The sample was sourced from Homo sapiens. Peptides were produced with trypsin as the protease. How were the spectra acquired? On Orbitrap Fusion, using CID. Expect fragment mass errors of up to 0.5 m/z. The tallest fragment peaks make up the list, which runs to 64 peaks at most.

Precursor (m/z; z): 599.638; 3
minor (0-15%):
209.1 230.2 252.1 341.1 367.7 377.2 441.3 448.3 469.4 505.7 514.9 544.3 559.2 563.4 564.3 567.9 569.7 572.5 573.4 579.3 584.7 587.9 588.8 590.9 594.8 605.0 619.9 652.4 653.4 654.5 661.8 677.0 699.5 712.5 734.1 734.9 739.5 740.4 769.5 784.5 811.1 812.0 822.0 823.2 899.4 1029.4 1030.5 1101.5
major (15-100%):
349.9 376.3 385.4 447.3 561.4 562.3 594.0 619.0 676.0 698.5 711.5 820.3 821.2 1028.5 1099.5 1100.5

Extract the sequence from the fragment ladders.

The precursor, m/z 599.638 with charge state 3+, has neutral mass 1795.892 Da.

y series, C-terminal end first, starting from the mass of water plus a proton (19.018):
y1 376.3: +357.3 = K(+229.16)
y2 447.3: +71.0 = A
y3 561.4: +114.1 = N
y4 698.5: +137.1 = H
y5 769.5: +71.0 = A
Between the last y ion and the whole peptide (MH+): 1027.4 = an unresolved gap

With a proton (1.007) as the starting point, the b ladder from the N-terminus reads:
b? 652.4: +651.4 = an unresolved gap
b? 739.5: +87.1 = S
b? 899.4: +159.9 = C(+57.02)
b? 1028.5: +129.1 = E
b? 1099.5: +71.0 = A

These steps get as far as (651.4 Da)SC(cam)EAHNAK(tmt), leaving the gaps open.

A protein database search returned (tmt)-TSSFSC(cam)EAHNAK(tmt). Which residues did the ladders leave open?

651.4 = (tmt)-TSSF (calculated 651.343)
Peptide mass: 1795.893 Da (calculated).

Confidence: 99%
Peak labels:
349.9 y4++
376.3 y1
377.2 y1 isotope
385.4 y5++
447.3 y2
448.3 y2 isotope
514.9 b7++
561.4 y3
562.3 y3 isotope
573.4 y8++
594.0 parent-H2O+++
619.0 b9++
652.4 b4
676.0 b10++
698.5 y4
699.5 y4 isotope
711.5 b11++
734.1 y11++
739.5 b5
740.4 b5 isotope
769.5 y5
899.4 b6
1028.5 b7
1029.4 b7 isotope
1099.5 b8
1100.5 b8 isotope